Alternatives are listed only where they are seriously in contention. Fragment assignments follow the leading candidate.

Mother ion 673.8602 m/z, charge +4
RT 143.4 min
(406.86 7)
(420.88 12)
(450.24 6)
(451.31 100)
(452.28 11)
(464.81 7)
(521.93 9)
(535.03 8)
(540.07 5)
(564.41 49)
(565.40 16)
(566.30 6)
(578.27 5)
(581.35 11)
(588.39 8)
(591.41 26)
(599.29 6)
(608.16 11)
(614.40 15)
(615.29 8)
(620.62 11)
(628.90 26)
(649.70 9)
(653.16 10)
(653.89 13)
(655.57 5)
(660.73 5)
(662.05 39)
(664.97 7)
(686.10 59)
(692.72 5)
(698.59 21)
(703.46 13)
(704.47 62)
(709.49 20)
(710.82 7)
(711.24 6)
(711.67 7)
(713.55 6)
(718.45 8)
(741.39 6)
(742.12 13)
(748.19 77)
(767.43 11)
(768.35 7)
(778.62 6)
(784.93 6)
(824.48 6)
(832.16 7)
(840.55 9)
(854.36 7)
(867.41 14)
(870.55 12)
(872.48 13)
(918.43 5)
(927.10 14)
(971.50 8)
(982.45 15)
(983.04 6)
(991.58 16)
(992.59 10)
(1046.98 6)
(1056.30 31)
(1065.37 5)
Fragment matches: 451.31 = y(1), 452.28 = y(1) M+1, 564.41 = y(2), 565.40 = y(2) M+1, 581.35 = b(2), 662.05 = y(8)++, 686.10 = b(9)++, 709.49 = b(3), 718.45 = y(9)++, 767.43 = b(10)++, 840.55 = b(4), 867.41 = b(12)++, 927.10 = y(13)++, 982.45 = b(14)-H2O++, 991.58 = b(14)++, 1056.30 = b(15)-H2O++ or y(15)++
Top candidate: [TMTpro]-LYQMSDSQLYEAFTFLK[TMTpro]
Certainty: very high
Could also be: none found
Formula: C113[13C]14H192N22[15N]4O35S | Theoretical neutral mass: 2691.4115 Da | Error: +0.1 ppm | Matched intensity: 43% | From protein: Dihydropyrimidinase-related protein 1 (Crmp1, P97427) | Protein positions: 173-189 | Cleavage: one end was not made by the enzyme | Order taken from the database: L1-Y2, S5-Q8, E11-A12, F13-T14

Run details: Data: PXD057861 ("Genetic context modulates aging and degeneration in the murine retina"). The sample was taken from Mus musculus. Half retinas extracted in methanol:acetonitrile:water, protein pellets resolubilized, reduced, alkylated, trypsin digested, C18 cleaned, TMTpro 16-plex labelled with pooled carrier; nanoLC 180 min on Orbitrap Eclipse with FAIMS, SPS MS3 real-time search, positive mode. Sample conditions: material: retina; mixed conditions: nine mouse strains at 4, 12 and 18 months, both sexes, plus pooled carrier channel. Peptides were generated by digestion with trypsin. The fragmentation method was CID, and the measurements were made on Orbitrap Eclipse. Low-resolution MS/MS; allow 0.5 m/z on fragment masses.